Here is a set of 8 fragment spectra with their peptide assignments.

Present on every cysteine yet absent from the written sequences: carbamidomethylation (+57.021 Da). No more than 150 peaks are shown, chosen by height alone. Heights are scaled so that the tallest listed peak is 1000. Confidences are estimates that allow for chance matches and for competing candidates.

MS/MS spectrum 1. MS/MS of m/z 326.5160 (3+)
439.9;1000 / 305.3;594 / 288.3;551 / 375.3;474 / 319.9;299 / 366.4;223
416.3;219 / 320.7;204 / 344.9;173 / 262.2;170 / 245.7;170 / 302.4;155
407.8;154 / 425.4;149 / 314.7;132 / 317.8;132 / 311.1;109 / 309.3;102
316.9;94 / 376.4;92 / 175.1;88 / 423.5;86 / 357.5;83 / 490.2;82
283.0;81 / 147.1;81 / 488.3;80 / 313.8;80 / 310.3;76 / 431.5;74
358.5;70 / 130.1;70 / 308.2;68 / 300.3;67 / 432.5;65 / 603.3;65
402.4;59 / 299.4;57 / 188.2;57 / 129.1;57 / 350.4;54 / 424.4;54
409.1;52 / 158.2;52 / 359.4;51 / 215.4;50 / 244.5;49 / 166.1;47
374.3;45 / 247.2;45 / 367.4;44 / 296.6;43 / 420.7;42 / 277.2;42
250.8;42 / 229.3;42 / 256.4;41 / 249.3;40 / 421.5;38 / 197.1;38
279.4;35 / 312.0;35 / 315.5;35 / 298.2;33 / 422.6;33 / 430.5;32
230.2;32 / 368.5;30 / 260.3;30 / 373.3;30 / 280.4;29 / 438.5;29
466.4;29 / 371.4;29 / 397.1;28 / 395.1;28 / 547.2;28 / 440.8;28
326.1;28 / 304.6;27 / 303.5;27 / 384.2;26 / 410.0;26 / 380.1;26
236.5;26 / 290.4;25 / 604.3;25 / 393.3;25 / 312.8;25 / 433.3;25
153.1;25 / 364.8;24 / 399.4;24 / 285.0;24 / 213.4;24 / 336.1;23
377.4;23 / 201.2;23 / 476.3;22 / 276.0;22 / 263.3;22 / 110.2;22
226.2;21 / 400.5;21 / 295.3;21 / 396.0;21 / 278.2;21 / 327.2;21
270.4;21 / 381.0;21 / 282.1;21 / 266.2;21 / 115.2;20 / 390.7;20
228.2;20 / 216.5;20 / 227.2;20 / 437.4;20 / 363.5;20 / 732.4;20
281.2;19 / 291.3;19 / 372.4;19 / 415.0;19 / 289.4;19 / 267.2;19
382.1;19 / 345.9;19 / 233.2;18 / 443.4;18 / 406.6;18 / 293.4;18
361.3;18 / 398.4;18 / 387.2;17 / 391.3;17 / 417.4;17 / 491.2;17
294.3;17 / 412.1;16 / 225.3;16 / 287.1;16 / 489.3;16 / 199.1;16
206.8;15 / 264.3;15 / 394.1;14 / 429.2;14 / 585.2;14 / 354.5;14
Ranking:
#1 VM(+15.99)KDILDK (99%)
Fragment assignments: 439.9 = y7++; 375.3 = y3+ or b3+; 366.4 = y6++; 416.3 = b7++; 262.2 = y2+; 245.7 = b4++; 302.4 = y5++ or b5++; 490.2 = b4+; 147.1 = y1+; 247.2 = b2+; 491.2 = b4+ iso1

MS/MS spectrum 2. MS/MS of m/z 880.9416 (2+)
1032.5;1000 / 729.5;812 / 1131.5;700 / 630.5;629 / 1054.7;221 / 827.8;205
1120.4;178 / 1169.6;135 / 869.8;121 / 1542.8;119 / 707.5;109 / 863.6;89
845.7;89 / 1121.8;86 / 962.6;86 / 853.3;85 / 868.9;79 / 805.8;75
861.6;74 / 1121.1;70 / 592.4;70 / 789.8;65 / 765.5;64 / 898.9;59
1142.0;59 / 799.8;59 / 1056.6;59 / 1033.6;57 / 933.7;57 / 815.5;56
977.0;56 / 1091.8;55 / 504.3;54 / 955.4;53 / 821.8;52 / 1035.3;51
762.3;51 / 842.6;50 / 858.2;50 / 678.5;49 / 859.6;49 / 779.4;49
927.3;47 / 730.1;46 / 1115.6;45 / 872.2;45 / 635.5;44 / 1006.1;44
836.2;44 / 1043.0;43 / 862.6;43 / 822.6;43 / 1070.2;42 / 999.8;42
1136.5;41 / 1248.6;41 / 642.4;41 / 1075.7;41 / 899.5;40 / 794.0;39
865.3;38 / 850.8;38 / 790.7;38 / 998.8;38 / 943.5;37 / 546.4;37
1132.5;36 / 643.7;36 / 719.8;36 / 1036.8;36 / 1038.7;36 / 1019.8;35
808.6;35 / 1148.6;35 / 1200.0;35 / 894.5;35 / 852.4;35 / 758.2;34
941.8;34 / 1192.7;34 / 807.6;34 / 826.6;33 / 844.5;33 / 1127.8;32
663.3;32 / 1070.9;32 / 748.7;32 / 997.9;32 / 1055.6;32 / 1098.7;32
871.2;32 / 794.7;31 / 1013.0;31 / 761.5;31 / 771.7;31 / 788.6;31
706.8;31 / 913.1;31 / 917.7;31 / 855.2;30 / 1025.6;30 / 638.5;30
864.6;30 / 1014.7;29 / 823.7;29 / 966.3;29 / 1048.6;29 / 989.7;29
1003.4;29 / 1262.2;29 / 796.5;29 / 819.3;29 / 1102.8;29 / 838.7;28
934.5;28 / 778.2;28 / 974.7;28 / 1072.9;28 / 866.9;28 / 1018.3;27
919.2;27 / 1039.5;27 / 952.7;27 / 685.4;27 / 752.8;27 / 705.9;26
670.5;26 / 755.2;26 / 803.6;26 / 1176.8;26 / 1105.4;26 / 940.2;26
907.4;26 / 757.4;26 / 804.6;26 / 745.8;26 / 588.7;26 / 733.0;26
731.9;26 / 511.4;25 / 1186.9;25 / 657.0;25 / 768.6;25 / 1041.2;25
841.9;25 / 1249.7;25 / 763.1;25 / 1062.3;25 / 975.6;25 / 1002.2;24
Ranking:
#1 YEWLDPEVVPNSISI (90%)
Fragment assignments: 1032.5 = b8+; 729.5 = y7+; 1131.5 = b9+; 630.5 = y6+; 1054.7 = y10+; 1169.6 = y11+; 1542.8 = b13+; 707.5 = b5+; 592.4 = b4+; 1033.6 = b8+ iso1; 1132.5 = b9+ iso1; 1055.6 = y10+ iso1

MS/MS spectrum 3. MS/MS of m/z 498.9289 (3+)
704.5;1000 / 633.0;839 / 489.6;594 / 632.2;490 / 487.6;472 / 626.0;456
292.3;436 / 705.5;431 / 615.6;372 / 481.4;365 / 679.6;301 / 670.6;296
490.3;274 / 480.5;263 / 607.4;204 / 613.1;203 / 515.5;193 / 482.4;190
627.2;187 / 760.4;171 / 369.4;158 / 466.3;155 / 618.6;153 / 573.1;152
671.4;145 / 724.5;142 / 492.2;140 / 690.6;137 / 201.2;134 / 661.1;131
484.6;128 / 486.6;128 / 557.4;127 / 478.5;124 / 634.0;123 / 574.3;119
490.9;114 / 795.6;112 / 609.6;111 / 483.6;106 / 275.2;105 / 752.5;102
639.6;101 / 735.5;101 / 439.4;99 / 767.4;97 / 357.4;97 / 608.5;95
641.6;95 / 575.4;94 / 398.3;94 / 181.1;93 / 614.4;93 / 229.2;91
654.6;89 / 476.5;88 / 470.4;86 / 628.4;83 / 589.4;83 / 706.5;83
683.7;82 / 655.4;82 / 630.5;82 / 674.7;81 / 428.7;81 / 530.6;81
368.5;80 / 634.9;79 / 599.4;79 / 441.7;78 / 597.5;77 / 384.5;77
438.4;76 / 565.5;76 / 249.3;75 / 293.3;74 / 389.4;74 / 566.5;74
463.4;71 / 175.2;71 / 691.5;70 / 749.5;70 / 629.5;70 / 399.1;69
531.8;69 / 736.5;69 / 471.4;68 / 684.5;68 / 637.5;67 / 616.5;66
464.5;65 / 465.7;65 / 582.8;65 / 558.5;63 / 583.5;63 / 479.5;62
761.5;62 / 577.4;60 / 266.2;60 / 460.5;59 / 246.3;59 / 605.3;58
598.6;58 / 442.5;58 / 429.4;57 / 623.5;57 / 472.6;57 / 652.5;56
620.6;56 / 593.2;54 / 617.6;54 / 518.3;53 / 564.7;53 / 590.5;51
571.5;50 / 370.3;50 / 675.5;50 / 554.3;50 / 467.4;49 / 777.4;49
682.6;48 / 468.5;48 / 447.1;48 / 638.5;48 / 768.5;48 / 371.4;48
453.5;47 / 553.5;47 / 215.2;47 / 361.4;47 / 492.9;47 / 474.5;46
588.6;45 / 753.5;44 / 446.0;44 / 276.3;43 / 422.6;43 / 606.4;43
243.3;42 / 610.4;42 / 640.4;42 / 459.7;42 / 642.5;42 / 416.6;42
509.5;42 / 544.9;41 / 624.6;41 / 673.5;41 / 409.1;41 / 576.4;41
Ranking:
#1 HQAEFFKEFLAK (99%)
Fragment assignments: 615.6 = y10++; 679.6 = y11++; 607.4 = y5+; 515.5 = y8++; 760.4 = b6+; 466.3 = b4+; 478.5 = y4+; 639.6 = b10++; 735.5 = y6+; 608.5 = y5+ iso1; 368.5 = y6++; 761.5 = b6+ iso1; 266.2 = b2+; 467.4 = b4+ iso1

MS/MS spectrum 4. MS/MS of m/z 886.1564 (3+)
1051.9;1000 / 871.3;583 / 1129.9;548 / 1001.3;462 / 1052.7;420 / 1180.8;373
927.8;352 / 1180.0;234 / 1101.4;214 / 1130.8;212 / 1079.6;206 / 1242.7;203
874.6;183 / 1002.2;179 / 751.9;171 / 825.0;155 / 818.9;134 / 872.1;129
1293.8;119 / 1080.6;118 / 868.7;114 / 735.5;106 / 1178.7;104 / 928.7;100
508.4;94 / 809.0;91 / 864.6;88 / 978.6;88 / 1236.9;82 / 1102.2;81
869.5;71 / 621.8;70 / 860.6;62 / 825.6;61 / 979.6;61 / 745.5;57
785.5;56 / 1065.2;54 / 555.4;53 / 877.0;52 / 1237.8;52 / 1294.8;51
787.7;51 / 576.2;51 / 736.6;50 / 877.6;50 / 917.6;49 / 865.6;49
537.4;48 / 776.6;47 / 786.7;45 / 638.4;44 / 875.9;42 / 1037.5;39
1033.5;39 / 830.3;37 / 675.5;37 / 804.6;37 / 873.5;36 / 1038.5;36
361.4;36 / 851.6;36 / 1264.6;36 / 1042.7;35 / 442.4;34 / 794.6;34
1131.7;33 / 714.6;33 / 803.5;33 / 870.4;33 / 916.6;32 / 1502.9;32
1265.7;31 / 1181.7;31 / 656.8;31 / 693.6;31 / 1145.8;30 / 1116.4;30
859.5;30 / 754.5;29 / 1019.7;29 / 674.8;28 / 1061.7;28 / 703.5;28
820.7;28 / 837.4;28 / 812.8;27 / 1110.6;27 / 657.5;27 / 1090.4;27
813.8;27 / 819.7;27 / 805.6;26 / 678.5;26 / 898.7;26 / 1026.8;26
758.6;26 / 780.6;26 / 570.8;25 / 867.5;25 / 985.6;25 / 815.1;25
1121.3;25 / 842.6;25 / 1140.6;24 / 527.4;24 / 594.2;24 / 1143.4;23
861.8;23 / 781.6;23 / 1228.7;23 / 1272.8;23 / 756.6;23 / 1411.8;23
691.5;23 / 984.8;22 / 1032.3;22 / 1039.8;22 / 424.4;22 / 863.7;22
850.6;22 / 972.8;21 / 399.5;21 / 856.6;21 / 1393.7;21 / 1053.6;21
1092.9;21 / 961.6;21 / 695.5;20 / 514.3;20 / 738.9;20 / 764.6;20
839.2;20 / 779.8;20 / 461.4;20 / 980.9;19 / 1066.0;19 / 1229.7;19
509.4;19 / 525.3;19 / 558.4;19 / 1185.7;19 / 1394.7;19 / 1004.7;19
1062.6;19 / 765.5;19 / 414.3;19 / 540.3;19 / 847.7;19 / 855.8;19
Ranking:
#1 IALTGVTFLPTDESAPSKQELLVAR (90%)
Fragment assignments: 1051.9 = y19++; 871.3 = y16++; 1129.9 = y21++; 1001.3 = y18++; 927.8 = y17++; 1180.0 = y22++; 1101.4 = y20++; 825.0 = y23+++; 1236.9 = y23++; 555.4 = b6+; 803.5 = b8+; 916.6 = b9+; 1140.6 = y10+

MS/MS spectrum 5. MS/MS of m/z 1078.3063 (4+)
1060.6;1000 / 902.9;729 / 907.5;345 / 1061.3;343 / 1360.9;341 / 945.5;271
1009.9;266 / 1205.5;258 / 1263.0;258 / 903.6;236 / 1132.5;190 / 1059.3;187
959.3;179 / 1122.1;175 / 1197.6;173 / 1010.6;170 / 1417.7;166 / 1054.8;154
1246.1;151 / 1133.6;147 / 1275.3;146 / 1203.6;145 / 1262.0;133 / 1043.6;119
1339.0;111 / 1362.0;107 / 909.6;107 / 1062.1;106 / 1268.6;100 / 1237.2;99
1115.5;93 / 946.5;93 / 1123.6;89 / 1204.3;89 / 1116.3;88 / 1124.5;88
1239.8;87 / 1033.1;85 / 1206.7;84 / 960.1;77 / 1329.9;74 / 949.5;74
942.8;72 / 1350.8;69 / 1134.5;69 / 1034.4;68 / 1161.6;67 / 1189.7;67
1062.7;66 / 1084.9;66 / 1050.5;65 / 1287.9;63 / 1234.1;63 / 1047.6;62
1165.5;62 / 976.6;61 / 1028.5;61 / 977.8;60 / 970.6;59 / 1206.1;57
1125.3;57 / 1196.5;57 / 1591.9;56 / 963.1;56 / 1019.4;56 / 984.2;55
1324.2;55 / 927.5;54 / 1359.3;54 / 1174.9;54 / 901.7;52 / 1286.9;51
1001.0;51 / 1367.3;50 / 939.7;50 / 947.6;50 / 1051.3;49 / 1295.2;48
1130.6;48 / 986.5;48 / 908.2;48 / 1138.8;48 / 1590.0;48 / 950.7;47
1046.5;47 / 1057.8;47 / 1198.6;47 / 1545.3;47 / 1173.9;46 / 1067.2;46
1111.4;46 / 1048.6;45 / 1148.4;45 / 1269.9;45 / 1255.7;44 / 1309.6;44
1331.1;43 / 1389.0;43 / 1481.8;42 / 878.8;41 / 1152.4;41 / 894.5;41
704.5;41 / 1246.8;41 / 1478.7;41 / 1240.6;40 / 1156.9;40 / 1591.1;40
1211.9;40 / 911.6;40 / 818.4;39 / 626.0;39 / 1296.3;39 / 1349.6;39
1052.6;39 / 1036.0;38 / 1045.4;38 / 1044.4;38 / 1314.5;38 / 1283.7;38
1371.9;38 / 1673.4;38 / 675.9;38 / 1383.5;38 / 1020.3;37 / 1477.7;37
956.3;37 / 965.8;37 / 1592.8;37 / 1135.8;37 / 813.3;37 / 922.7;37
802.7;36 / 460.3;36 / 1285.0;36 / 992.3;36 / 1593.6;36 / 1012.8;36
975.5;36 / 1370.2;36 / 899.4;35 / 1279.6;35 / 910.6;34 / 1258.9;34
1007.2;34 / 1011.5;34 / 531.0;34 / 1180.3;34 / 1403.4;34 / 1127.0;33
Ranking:
#1 VNIYDVNDQAPTFNPVNYEVTIPEDIPNKTPLPNLSLR (90%)
Fragment assignments: 1060.6 = y28+++; 902.9 = y16++; 907.5 = y24+++; 1061.3 = b9+; 945.5 = y25+++; 1009.9 = y18++; 1205.5 = y21++; 1132.5 = b10+; 1059.3 = y19++; 959.3 = y17++; 1197.6 = b21++; 1010.6 = y9+; 1417.7 = y25++; 1133.6 = b10+ iso1; 1262.0 = y22++; 909.6 = y8+; 1115.5 = b10-NH3+; 1123.6 = y20++; 1033.1 = b18++; 1138.8 = y10+; 704.5 = b6+; 1478.7 = b13+ iso1; 818.4 = b7+; 1477.7 = b13+; 910.6 = y8+ iso1; 1011.5 = y9+ iso1

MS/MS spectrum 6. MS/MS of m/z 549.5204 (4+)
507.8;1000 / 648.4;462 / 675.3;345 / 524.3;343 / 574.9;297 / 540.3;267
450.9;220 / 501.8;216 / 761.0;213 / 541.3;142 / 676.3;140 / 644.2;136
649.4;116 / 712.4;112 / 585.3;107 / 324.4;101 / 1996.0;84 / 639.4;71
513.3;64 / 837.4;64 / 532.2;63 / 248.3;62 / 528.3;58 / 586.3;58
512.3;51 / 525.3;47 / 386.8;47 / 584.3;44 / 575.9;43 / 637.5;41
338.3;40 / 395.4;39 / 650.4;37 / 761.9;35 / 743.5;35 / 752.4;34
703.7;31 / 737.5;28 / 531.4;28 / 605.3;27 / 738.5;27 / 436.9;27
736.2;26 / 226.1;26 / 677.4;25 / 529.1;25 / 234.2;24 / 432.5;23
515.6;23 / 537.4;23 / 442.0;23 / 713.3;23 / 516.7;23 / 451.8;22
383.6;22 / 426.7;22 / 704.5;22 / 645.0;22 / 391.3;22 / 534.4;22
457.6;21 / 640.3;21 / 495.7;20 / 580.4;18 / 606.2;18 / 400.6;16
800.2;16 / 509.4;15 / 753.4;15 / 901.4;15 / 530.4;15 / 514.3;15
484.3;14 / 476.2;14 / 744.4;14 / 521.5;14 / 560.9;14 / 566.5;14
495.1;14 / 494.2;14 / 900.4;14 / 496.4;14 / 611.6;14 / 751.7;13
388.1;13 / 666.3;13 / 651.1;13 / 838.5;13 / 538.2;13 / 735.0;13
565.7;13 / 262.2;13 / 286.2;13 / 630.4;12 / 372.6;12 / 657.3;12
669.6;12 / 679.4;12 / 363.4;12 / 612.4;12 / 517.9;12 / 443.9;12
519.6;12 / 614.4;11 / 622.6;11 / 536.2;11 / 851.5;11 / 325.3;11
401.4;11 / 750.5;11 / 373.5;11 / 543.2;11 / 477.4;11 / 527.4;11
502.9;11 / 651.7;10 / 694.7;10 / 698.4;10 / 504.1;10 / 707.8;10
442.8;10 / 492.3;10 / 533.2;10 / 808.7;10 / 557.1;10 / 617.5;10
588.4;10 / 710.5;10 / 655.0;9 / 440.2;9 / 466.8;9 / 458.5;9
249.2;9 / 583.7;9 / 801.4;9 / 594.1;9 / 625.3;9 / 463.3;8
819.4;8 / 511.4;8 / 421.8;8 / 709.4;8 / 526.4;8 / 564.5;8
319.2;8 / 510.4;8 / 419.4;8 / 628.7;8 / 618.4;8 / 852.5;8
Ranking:
#1 LREEFPQFTPDKQSEDTK (99%)
Fragment assignments: 507.8 = y13+++; 648.4 = y11++; 675.3 = b5+; 524.3 = y9++ or b8++; 574.9 = y10++ or b9++; 450.9 = b7++; 501.8 = y13-H2O+++; 761.0 = y13++; 676.3 = b5+ iso1; 644.2 = b16-H2O+++; 712.4 = y12++; 639.4 = y11-H2O++; 248.3 = y2+; 528.3 = b4+; 386.8 = b6++; 338.3 = b5++; 529.1 = b4+ iso1

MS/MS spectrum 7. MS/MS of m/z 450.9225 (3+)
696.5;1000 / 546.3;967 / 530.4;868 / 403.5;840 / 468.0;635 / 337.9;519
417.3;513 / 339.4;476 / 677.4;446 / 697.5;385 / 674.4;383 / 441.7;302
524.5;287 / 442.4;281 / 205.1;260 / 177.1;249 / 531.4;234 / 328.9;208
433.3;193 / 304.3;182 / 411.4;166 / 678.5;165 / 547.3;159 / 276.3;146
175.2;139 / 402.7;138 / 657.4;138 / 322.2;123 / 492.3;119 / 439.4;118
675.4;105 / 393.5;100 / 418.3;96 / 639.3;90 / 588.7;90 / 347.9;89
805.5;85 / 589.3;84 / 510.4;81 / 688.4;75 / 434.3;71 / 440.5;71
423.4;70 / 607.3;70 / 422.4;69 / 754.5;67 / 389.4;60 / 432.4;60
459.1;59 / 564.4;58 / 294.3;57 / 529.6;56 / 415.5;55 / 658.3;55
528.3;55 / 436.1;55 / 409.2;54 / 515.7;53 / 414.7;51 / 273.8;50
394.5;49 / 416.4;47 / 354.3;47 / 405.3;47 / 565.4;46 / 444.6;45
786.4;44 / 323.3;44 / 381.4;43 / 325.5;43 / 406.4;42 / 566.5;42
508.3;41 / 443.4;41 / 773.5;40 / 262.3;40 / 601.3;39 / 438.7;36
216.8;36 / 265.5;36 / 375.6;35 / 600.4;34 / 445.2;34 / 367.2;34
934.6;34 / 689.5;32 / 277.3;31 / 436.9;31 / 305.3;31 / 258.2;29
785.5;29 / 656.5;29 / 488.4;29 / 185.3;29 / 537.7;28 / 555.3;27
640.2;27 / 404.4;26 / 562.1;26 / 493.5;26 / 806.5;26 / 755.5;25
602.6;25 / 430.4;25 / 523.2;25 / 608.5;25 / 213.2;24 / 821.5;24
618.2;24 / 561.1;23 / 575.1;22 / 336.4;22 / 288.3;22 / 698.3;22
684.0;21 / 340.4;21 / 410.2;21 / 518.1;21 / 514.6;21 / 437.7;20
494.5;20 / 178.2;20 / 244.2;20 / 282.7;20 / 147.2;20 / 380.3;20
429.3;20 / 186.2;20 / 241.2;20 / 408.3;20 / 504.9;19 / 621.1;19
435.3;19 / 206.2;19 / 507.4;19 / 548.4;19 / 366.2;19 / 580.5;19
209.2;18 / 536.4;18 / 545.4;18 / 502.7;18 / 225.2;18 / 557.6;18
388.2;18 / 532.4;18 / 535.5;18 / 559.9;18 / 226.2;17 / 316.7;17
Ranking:
#1 RLFLFQELER (99%)
Fragment assignments: 546.3 = y4+; 530.4 = b4+; 403.5 = b6++; 468.0 = y7++ or b7++; 337.9 = y5++; 417.3 = b3+ or y3+; 339.4 = b5++; 677.4 = b5+; 674.4 = y5+; 524.5 = b8++; 531.4 = b4+ iso1; 328.9 = y5-H2O++; 304.3 = y2+; 411.4 = y6++; 678.5 = b5+ iso1; 547.3 = y4+ iso1; 175.2 = y1+; 657.4 = y5-NH3+; 675.4 = y5+ iso1; 805.5 = b6+; 658.3 = y5-NH3+ iso1; 806.5 = b6+ iso1; 821.5 = y6+

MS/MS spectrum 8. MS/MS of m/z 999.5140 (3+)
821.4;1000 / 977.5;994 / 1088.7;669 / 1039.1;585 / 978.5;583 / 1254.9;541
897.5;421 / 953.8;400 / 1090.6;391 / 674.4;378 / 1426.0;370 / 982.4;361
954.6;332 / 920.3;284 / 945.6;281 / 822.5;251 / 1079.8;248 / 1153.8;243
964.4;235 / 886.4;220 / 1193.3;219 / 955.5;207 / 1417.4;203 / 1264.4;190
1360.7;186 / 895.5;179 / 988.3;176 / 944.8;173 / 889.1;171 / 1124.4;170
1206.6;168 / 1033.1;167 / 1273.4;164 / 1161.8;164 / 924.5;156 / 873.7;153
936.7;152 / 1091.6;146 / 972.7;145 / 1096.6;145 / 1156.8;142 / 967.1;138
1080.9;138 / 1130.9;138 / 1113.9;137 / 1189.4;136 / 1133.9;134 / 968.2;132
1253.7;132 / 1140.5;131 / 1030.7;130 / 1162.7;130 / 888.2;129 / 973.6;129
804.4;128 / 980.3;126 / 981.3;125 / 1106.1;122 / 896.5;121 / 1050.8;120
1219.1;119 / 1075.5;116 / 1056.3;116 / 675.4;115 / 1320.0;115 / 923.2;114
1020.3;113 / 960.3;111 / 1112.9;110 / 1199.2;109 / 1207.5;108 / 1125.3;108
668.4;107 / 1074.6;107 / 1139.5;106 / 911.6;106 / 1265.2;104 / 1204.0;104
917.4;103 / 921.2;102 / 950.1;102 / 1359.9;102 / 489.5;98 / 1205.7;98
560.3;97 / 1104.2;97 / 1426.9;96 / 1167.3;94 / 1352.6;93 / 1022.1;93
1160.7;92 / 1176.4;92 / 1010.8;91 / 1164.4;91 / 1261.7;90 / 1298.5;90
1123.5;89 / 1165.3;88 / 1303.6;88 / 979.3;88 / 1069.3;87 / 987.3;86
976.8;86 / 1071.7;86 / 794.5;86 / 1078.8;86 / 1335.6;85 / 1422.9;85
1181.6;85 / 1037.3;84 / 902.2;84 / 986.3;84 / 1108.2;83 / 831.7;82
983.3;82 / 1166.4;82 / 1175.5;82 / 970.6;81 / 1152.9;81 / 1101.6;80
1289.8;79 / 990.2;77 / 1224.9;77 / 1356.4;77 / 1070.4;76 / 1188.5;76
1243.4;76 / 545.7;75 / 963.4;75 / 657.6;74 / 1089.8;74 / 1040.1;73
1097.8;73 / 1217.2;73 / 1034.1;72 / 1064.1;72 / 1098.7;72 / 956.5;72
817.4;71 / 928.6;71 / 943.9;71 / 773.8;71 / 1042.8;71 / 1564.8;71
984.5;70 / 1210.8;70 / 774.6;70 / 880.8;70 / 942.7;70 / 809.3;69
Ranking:
#1 YSNSPPNFIANFIVNDLLGVFNANDIK (99%)
Fragment assignments: 821.4 = y7+; 977.5 = y9+; 1088.7 = b20++; 1039.1 = b19++; 978.5 = y9+ iso1; 1254.9 = b23++; 897.5 = b16++; 953.8 = y17++ or b17++; 1090.6 = y10+; 674.4 = y6+; 1426.0 = b26++; 822.5 = y7+ iso1; 1417.4 = y26++; 1273.4 = y23++; 804.4 = y7-NH3+; 1219.1 = b22++; 675.4 = y6+ iso1; 1205.7 = b11+; 560.3 = y5+; 1352.6 = b12+; 1176.4 = y21++; 1335.6 = b12-NH3+; 1224.9 = y22++; 1188.5 = b11-NH3+; 1564.8 = b14+

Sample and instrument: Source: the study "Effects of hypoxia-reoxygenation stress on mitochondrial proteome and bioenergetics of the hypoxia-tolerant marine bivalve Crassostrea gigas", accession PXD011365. The specimen is from Magallana gigas. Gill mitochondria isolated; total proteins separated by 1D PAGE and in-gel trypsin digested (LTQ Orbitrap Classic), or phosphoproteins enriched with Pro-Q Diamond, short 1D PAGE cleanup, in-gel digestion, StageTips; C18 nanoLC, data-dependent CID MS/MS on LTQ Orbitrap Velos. The proteins were cleaved with trypsin. Fragment masses are of low resolution, good to about 0.5 m/z.